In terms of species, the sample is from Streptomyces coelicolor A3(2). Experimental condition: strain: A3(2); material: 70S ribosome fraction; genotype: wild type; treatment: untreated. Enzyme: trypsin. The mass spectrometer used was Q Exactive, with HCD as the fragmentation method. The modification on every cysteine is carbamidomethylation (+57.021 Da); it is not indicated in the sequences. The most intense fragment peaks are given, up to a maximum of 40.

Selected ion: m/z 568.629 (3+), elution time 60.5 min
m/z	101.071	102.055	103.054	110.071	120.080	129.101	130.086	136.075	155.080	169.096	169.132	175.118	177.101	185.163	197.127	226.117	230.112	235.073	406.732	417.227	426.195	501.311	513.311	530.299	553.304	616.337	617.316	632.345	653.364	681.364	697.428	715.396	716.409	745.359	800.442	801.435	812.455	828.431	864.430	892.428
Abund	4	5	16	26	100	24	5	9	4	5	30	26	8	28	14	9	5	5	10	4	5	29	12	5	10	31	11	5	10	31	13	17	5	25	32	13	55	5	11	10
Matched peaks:
175.118  y1
501.311  y4
616.337  y5
812.455  y7
406.732  y7(2+)
417.227  b3
745.359  b7
892.428  b8
553.304  b5-64
681.364  b7-64
828.431  b8-64
864.430  a8
169.132  int(PV-28)
197.127  int(PV)
426.195  int(PVDN)
102.055  immonium E
120.080  immonium F
Potential peptides:
- RM(+15.99)LAEAGFPVDNLVR | 99%
PTMs: oxidation on M2
Monoisotopic mass: 1702.8825 Da
Bond coverage: 6 of 14
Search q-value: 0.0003
Organism: Streptomyces coelicolor
Observed mass: 1702.865 Da